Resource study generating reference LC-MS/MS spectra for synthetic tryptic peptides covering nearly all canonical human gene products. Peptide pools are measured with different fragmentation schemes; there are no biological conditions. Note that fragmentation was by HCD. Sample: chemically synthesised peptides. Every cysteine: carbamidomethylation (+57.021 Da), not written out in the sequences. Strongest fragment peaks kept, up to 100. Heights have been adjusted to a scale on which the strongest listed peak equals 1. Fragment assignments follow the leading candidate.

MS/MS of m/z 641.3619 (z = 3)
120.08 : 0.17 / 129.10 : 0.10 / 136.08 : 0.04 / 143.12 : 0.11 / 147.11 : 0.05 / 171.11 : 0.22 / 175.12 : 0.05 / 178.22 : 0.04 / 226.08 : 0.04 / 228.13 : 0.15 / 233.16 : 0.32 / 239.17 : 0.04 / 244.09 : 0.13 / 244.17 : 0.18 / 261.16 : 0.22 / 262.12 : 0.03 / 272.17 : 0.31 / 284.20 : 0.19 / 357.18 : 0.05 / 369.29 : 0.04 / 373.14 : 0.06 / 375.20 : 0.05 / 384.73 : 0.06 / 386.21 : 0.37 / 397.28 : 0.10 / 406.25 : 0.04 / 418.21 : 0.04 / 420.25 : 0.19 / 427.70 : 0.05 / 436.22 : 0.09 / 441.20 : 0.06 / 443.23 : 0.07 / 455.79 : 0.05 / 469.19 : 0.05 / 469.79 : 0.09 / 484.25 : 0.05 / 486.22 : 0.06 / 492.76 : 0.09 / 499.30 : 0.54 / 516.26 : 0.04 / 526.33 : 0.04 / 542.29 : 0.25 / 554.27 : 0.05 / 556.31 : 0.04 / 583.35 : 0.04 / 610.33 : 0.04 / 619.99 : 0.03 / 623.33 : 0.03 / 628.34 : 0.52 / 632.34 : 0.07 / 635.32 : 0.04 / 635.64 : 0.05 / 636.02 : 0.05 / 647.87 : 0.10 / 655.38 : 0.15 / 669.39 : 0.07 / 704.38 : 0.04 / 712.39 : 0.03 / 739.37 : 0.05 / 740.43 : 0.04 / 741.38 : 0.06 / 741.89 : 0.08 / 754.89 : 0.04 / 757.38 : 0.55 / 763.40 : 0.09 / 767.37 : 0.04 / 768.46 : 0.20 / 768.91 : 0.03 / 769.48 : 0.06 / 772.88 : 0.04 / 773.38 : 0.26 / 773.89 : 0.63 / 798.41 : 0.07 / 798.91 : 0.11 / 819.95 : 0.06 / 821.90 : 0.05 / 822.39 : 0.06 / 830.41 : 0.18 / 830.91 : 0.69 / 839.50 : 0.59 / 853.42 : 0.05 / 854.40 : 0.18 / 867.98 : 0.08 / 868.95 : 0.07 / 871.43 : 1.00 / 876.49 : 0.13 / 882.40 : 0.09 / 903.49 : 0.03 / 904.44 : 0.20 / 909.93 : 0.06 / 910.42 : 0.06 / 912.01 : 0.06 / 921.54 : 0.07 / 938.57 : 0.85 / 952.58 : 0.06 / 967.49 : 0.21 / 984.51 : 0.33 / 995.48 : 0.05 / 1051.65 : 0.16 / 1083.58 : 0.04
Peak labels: 175.12 -> y1 +R | 272.17 -> y2 +P | 386.21 -> y3 +N | 499.30 -> y4 +I | 628.34 -> y5 +E | 757.38 -> y6 +E | 871.43 -> y7 +N | 436.22 -> y7(2+) | 984.51 -> y8 +L | 492.76 -> y8(2+) | 1083.58 -> y9 +V | 542.29 -> y9(2+) | 763.40 -> y13(2+) | 819.95 -> y14(2+) +I | 876.49 -> y15(2+) +L | 912.01 -> y16(2+) +A | 171.11 -> b2 +VA | 284.20 -> b3 +L | 397.28 -> b4 +I | 768.46 -> b7 +KNE | 384.73 -> b7(2+) | 839.50 -> b8 +A | 420.25 -> b8(2+) | 938.57 -> b9 +V | 469.79 -> b9(2+) | 1051.65 -> b10 +L | 526.33 -> b10(2+) | 583.35 -> b11(2+) +N | 647.87 -> b12(2+) +E | 712.39 -> b13(2+) +E | 610.33 -> y5-H2O | 739.37 -> y6-H2O | 853.42 -> y7-H2O | 854.40 -> y7-NH3 | 427.70 -> y7-NH3(2+) | 967.49 -> y8-NH3 | 484.25 -> y8-NH3(2+) | 754.89 -> y13-NH3(2+) | 867.98 -> y15-NH3(2+) | 903.49 -> y16-NH3(2+) | 921.54 -> b9-NH3 | 143.12 -> a2 | 369.29 -> a4 | 226.08 -> NE-H2O internal | 228.13 -> LN internal | 244.09 -> NE internal | 357.18 -> LNE internal | 373.14 -> NEE internal | 443.23 -> KNEA internal | 486.22 -> LNEE internal
Match: VALIKNEAVLNEEINPR (prob. 99%)
Mods: none
Molecular formula: C84H144N24O27
Calculated mass: 1921.0633 Da
Precursor error: +0.3 ppm
Measured neutral mass: 1921.064 Da
Stretches of unproven order: K5-E7